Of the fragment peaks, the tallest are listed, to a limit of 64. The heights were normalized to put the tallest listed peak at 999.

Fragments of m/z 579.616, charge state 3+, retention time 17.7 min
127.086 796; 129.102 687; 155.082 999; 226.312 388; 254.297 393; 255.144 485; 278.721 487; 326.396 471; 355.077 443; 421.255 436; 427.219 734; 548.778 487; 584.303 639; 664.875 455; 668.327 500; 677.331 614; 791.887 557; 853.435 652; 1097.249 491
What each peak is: 853.435 = y7 | 427.219 = y7^2+ | 548.778 = y10^2+ | 584.303 = y11^2+ | 677.331 = y13^2+ | 791.887 = y15^2+ | 155.082 = b2 | 255.144 = y2-17 | 668.327 = y13-18^2+ | 127.086 = a2
Best match: GPTQADASGVHTSQQPR
Confidence: strong
Modifications: none; Formula: C70H113N25O27; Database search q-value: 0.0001; Order not fixed by the main ion series: G1-P2, T3-Q4, A5-D6, S8-V10, H11-R17

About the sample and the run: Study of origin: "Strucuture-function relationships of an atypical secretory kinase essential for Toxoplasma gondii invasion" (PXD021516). The sample is from Toxoplasma gondii GT1. Proteolytic enzyme: trypsin. The mass spectrometer used for acquisition was Q Exactive Plus.